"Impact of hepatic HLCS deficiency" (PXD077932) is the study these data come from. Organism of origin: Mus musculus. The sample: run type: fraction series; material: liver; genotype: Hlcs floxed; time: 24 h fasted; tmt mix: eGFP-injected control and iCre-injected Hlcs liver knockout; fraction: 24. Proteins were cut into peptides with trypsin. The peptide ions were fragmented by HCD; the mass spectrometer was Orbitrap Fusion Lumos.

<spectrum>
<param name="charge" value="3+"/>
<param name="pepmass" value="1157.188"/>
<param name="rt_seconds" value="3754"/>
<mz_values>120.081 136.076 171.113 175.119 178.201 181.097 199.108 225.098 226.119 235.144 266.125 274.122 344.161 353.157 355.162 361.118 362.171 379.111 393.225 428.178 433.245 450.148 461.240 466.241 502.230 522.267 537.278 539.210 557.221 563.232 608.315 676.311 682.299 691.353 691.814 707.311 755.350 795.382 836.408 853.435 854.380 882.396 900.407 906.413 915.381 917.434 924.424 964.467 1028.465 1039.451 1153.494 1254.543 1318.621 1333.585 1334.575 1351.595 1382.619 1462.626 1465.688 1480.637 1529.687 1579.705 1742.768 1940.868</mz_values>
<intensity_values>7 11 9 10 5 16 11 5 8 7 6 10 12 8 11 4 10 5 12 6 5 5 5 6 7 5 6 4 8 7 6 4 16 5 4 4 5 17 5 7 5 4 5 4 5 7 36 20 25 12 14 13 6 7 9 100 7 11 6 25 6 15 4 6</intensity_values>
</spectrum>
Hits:
  LC[+57.0215]M[+15.9949]AALSHQPQEFPTYVEPTNDEIC[+57.0215]EAFR	confident
Monoisotopic mass: 3468.5425 Da | From protein: Vitamin D-binding protein (Gc, P21614) | Protein positions: 121-149 | Species: Mus musculus | Neutral mass: 3468.542 Da | Residues whose order the peaks leave open: L1-C2, M3-A5, S7-H8, P10-E12, P14-T15, A27-F28
Assignments: F immonium (120.081) | Y immonium (136.076) | int. PT-CO (171.113) | y1 (175.119) | int. PT-H2O (181.097) | int. PT (199.108) | int. SH (225.098) | int. QP (226.119) | int. HQ (266.125) | b2 (274.122) | int. PTY-H2O (344.161) | int. SHQ (353.157) | int. PQE (355.162) | int. C[+57.0215]EA (361.118) | int. PTY (362.171) | int. C[+57.0215]M[+15.9949]A (379.111) | y3 (393.225) | int. PTND (428.178) | int. C[+57.0215]M[+15.9949]AA (450.148) | int. PTYV (461.240) | int. LSHQ (466.241) | int. PQEF (502.230) | y4 (522.267) | int. PTNDE (557.221) | b5 (563.232) | b6 (676.311) | y5 (682.299) | b12++ (691.814) | y6 (795.382) | b8-CH4SO (836.408) | b8-H2O (882.396) | b8 (900.407) | y7-H2O (906.413) | y7 (924.424) | b9-CH4SO (964.467) | b9 (1028.465) | y8 (1039.451) | y9 (1153.494) | y10 (1254.543) | b12-CH4SO (1318.621) | y11-H2O (1333.585) | y11-NH3 (1334.575) | y11 (1351.595) | b12 (1382.619) | y12-H2O (1462.626) | b13-CH4SO (1465.688) | y12 (1480.637) | b13 (1529.687) | y13 (1579.705) | y14 (1742.768) | y16 (1940.868)